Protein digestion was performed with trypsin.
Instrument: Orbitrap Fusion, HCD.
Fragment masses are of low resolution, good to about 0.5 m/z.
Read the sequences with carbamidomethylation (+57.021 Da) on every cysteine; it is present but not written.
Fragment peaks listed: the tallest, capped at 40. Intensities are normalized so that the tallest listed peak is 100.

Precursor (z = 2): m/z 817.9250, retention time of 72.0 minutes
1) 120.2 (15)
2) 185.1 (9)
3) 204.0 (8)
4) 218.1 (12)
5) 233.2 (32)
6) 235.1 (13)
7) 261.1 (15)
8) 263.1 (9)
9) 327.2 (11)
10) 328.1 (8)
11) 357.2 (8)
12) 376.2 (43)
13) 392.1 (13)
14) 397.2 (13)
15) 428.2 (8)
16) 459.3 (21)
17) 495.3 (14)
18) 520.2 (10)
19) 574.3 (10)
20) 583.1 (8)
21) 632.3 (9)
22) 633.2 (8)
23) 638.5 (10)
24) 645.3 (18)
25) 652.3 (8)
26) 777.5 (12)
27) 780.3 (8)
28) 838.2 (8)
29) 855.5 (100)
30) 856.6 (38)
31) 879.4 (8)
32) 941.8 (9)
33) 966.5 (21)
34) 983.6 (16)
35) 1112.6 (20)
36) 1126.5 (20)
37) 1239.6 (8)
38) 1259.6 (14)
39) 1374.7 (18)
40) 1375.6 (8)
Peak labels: y2 (218.1), a2 (233.2), b2 (261.1), b3 (376.2), y8^2 (428.2), y4 (459.3), a4 (495.3), y5 (574.3), y6 (645.3), b5 (652.3), b6 (780.3), y8 (855.5), y8 M+1 (856.6), y9-17 (966.5), y9 (983.6), y10 (1112.6), y11 (1259.6), y12 (1374.7), y12 M+1 (1375.6)
Proposed peptide: FLDFEQPIADLQAK
How sure: very high, 99%
Error: +0.2 ppm; Backbone bonds with an ion: 9 of 13; Precursor neutral mass: 1633.835 Da; Order not fixed by the main ion series: F1-L2, P7-I8, L11-Q12, A13-K14